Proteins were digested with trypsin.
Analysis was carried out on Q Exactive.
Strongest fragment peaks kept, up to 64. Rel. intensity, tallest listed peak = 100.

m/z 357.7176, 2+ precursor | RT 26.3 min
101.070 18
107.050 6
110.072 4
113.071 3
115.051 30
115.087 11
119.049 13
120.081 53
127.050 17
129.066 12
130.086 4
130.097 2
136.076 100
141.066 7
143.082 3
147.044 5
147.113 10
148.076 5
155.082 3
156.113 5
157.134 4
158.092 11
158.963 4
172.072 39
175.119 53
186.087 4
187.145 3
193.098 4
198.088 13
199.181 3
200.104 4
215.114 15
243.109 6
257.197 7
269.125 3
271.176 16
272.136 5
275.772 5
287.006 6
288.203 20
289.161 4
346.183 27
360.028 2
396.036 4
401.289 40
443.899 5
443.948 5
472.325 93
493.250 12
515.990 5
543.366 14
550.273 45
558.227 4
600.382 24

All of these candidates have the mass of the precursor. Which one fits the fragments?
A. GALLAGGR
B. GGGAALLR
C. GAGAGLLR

B, i.e. GGGAALLR.

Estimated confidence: 99%
Labelled peaks: {"101.07": "internal GA-28", "115.05": "b2", "115.09": "internal AA-28", "129.07": "internal GA", "143.08": "internal AA", "158.09": "y1-17", "172.07": "b3", "175.12": "y1", "186.09": "internal GGA", "200.10": "internal GAA", "215.11": "a4", "243.11": "b4", "271.18": "y2-17", "288.20": "y2", "401.29": "y3", "472.33": "y4", "543.37": "y5", "600.38": "y6"}